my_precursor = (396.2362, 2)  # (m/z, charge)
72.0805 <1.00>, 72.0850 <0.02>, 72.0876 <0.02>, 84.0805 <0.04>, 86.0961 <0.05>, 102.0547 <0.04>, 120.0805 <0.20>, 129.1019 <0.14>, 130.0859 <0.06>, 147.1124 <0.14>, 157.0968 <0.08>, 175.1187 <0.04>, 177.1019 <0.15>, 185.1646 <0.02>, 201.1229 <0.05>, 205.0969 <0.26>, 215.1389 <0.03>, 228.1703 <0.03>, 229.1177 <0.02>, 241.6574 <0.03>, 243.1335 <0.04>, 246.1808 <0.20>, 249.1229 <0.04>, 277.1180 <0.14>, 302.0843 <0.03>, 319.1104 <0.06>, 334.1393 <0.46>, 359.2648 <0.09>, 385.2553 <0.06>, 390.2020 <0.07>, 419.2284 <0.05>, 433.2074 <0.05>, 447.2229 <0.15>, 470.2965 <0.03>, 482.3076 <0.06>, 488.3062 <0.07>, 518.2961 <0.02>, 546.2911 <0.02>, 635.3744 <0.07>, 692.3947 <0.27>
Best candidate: VGFEIVK (firm, 99%)
Chemical formula: C38H62N8O10; Matched intensity: 90%; Backbone bonds with an ion: 6 of 6; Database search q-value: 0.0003; Order not fixed by the main ion series: none
Annotated peaks:
72.0805,imm(V)
84.0805,imm(K-NH3)
86.0961,imm(L/I)
102.0547,imm(E)
120.0805,imm(F)
129.1019,a2
130.0859,y1-NH3
147.1124,y1
157.0968,b2
177.1019,internal GF-CO
205.0969,internal GF
215.1389,internal EI-CO
228.1703,y2-H2O
243.1335,internal EI
246.1808,y2
249.1229,internal FE-CO
277.1180,internal FE
334.1393,internal GFE
359.2648,y3
390.2020,internal FEI
433.2074,b4
447.2229,internal GFEI
470.2965,y4-H2O
488.3062,y4
518.2961,a5
546.2911,b5
635.3744,y5
692.3947,y6

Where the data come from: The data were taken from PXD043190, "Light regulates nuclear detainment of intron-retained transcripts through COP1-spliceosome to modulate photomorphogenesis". This sample is of Arabidopsis thaliana origin. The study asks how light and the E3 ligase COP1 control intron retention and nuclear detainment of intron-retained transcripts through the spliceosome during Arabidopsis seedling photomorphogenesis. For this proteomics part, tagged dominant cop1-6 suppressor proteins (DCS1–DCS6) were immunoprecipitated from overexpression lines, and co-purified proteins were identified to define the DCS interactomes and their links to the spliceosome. Experimental condition: genotype: DCS2 overexpression (YFP tag); treatment: immunoprecipitation bait DCS2 (YFP tag). Protein digestion was performed with trypsin. Run on Orbitrap Fusion, fragmented with HCD.